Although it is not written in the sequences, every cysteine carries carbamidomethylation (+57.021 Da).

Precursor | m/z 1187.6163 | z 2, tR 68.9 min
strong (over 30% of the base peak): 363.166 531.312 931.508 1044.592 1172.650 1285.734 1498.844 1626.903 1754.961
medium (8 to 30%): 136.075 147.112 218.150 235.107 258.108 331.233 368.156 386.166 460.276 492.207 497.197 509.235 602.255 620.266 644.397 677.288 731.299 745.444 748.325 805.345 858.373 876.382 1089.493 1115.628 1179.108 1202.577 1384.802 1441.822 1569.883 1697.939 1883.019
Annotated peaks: 136.075 (Y immonium), 147.112 (y1), 218.150 (y2), 235.107 (b2), 258.108 (internal QE), 331.233 (y3), 363.166 (b3), 368.156 (internal QEQ-H2O), 386.166 (internal QEQ), 460.276 (y4), 492.207 (b4), 531.312 (y5), 602.255 (b5-H2O), 620.266 (b5), 644.397 (y6), 677.288 (b6), 731.299 (b7-NH3), 745.444 (y7), 748.325 (b7), 805.345 (b8), 858.373 (b9-H2O), 876.382 (b9), 931.508 (y9), 1044.592 (y10), 1089.493 (b12), 1115.628 (y11), 1172.650 (y12), 1179.108 (p-NH3++), 1202.577 (b13), 1285.734 (y13), 1384.802 (y14), 1441.822 (y15), 1498.844 (y16), 1569.883 (y17), 1626.903 (y18), 1697.939 (y19), 1754.961 (y20), 1883.019 (y21)
Peptide: YAQEQGAGAGGVLGAIGETIAEIAK [0.99]
PTMs: none | Chemical formula: C103H168N28O36 | Calculated monoisotopic mass: 2373.2176 Da | Mass error: +0.2 ppm | Cleavages seen: 22 of 24

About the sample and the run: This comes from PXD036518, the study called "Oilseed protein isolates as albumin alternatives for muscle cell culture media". Recorded for this sample: organism: Brassica napus; material: rapeseed protein isolate; extract: alkaline extraction, acid precipitation, soluble at pH 7.2, ultrafiltration 3 kDa. The enzyme used for digestion was trypsin. The measurements used Orbitrap Exploris 480 as the mass spectrometer and HCD for fragmentation.